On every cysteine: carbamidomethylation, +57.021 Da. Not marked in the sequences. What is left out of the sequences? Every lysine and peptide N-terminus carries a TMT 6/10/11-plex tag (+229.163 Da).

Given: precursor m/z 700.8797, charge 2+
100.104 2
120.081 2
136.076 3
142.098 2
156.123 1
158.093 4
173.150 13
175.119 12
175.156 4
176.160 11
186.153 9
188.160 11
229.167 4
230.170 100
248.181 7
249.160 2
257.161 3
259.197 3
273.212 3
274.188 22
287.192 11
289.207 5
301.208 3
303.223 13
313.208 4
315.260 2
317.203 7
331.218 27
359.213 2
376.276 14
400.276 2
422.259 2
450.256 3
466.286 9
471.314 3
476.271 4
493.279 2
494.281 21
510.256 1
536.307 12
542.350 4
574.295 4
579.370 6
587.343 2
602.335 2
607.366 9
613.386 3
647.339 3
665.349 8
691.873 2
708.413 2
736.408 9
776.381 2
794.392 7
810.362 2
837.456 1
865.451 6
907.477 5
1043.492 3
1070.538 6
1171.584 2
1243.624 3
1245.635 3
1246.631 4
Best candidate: TYIEECK (firm)
Modified residues: only the fixed ones | Mass error: +1.8 ppm | Bonds covered: 6 of 6 | Observed mass: 1399.745 Da | Residues whose order the peaks leave open: none
Peak identities: imm Y = 136.076, cleaved tag = 230.170, a1 = 303.223, b1 = 331.218, y1 = 376.276, a2 = 466.286, b2-H2O = 476.271, b2 = 494.281, y2 = 536.307, a3 = 579.370, b3 = 607.366, y3-H2O = 647.339, y3 = 665.349, parent-H2O(2+) = 691.873, a4 = 708.413, b4 = 736.408, y4-H2O = 776.381, y4 = 794.392, a5 = 837.456, b5 = 865.451, y5 = 907.477, y6 = 1070.538

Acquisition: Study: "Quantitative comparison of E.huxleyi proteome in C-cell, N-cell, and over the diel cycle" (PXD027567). Source organism: Emiliania huxleyi. Proteins were proteolysed with trypsin. Fragmentation: HCD; instrument: Q Exactive HF.